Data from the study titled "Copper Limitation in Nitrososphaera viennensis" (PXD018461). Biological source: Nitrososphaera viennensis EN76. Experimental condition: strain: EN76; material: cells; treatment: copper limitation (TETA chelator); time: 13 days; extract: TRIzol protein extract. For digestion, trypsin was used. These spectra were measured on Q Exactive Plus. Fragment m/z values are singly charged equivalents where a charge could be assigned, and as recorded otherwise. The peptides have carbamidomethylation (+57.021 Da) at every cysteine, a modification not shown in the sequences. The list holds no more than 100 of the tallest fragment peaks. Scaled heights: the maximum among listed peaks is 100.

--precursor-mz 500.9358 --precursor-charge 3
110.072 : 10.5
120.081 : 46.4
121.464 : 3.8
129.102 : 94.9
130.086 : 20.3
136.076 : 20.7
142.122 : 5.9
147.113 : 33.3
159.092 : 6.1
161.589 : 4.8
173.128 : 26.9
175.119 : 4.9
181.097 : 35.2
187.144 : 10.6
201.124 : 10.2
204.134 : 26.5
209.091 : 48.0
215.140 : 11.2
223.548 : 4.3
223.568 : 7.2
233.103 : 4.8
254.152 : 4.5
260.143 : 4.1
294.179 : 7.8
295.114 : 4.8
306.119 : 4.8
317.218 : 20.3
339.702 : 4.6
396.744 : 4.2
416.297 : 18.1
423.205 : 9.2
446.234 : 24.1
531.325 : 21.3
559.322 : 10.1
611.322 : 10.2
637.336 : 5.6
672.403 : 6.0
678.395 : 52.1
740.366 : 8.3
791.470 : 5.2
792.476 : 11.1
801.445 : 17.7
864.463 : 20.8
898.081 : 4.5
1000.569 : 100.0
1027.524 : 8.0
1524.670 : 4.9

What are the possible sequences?
LTMKYPGVYMLGK
ID confidence: 0.99

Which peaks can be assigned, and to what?
m/z 129.102: y1-H2O
m/z 130.086: y1-NH3
m/z 136.076: imm. Y
m/z 147.113: y1
m/z 187.144: a2
m/z 204.134: y2
m/z 215.140: b2
m/z 254.152: int(PGV)
m/z 317.218: y3
m/z 423.205: int(MKY)
m/z 611.322: y5
m/z 637.336: b5
m/z 864.463: y8
m/z 1027.524: y9

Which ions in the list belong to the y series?
y1, y2, y3, y5, y8 and y9.

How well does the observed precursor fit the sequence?
The m/z should be 500.9366 in theory, so the error is -1.6 ppm.